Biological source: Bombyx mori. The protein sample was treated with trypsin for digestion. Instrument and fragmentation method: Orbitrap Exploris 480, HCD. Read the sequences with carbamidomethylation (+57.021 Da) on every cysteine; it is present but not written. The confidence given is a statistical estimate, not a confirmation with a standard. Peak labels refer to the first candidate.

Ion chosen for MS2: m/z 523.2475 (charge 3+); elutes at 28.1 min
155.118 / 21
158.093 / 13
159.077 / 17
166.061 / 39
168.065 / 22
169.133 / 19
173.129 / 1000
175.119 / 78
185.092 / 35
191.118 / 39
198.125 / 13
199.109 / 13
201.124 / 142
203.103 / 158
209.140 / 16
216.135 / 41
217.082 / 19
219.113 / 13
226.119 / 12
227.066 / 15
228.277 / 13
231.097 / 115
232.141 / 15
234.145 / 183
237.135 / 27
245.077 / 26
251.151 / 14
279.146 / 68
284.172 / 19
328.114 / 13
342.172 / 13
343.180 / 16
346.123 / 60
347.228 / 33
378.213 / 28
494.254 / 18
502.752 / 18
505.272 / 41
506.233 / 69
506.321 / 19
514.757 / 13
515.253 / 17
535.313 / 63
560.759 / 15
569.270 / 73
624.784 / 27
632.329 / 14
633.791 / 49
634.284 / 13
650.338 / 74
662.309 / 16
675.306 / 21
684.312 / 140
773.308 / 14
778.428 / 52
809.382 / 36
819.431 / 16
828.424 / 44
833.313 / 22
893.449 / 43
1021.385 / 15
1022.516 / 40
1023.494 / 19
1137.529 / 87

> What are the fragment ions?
[(234.145, "y2 +SK"), (347.228, "y3 +L"), (535.313, "y5 +ST"), (650.338, "y6 +D"), (778.428, "y7 +K"), (893.449, "y8 +D"), (1022.516, "y9 +E"), (1137.529, "y10 +D"), (569.270, "y10²⁺"), (633.791, "y11²⁺ +E"), (684.312, "y12²⁺ +T"), (201.124, "b2 +TV"), (216.135, "y2-H2O"), (632.329, "y6-H2O"), (502.752, "y9-H2O²⁺"), (560.759, "y10-NH3²⁺"), (624.784, "y11-H2O²⁺"), (675.306, "y12-H2O²⁺"), (173.129, "a2"), (203.103, "internal-TE-CO"), (217.082, "internal-ED-CO"), (227.066, "internal-ED-H2O"), (231.097, "internal-TE"), (245.077, "internal-ED"), (328.114, "internal-TED-H2O"), (346.123, "internal-TED")]

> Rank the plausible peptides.
TVTEDEDKDSTLSK (high)

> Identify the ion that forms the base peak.
The ion at m/z 173.129 is a2, corresponding to the first 2 residues (TV), charge 1+, minus CO.

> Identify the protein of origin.
Hypoxia up-regulated protein 1 (101746297, A0A1L6UW57), residues 550 to 563.

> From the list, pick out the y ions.
y2, y3, y5, y6, y7, y8, y9, y10, y11 and y12.